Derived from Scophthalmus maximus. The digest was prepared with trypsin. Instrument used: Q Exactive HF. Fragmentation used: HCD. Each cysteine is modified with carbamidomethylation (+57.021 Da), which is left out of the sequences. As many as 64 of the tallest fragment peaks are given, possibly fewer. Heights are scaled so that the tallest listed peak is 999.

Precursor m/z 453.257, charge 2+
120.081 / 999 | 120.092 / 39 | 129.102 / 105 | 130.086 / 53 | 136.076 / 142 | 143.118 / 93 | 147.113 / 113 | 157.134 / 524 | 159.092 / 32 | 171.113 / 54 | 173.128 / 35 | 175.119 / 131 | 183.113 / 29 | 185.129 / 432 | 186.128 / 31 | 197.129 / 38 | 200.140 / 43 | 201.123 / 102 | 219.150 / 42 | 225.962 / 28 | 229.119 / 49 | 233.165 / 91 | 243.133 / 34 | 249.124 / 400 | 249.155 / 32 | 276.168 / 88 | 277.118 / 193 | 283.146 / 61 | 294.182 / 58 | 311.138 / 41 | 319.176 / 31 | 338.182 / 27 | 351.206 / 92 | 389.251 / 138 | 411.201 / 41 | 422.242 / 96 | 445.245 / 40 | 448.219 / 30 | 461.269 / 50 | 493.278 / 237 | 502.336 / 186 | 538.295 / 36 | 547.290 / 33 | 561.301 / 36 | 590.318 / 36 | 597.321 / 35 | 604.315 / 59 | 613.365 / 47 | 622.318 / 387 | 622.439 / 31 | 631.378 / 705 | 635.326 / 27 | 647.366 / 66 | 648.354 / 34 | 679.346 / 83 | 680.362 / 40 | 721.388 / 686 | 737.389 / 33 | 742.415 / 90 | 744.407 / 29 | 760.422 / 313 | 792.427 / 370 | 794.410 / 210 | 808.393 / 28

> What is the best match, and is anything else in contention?
LAVEAAGFK
Estimated confidence: 0.99

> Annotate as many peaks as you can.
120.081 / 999 immonium F | 120.092 / 39 none | 129.102 / 105 y1-H2O | 130.086 / 53 y1-NH3 | 136.076 / 142 none | 143.118 / 93 int. AV-CO | 147.113 / 113 y1 | 157.134 / 524 a2 | 159.092 / 32 none | 171.113 / 54 int. AV | 173.128 / 35 none | 175.119 / 131 none | 183.113 / 29 none | 185.129 / 432 b2 | 186.128 / 31 none | 197.129 / 38 none | 200.140 / 43 none | 201.123 / 102 int. VE-CO | 219.150 / 42 none | 225.962 / 28 none | 229.119 / 49 int. VE | 233.165 / 91 none | 243.133 / 34 none | 249.124 / 400 none | 249.155 / 32 none | 276.168 / 88 none | 277.118 / 193 none | 283.146 / 61 none | 294.182 / 58 y2 | 311.138 / 41 none | 319.176 / 31 none | 338.182 / 27 none | 351.206 / 92 y3 | 389.251 / 138 none | 411.201 / 41 none | 422.242 / 96 y4 | 445.245 / 40 none | 448.219 / 30 none | 461.269 / 50 none | 493.278 / 237 y5 | 502.336 / 186 none | 538.295 / 36 none | 547.290 / 33 none | 561.301 / 36 none | 590.318 / 36 none | 597.321 / 35 none | 604.315 / 59 y6-H2O | 613.365 / 47 none | 622.318 / 387 y6 | 622.439 / 31 none | 631.378 / 705 none | 635.326 / 27 none | 647.366 / 66 none | 648.354 / 34 none | 679.346 / 83 none | 680.362 / 40 none | 721.388 / 686 y7 | 737.389 / 33 none | 742.415 / 90 none | 744.407 / 29 none | 760.422 / 313 none | 792.427 / 370 y8 | 794.410 / 210 none | 808.393 / 28 none

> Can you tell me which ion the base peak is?
m/z 120.081 corresponds to immonium F, i.e. the immonium ion of phenylalanine.

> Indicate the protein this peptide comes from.
Calpain-1 catalytic subunit (CAPN11, A0A8D3AAW0), residues 654 to 662 (shared; other genes: 2).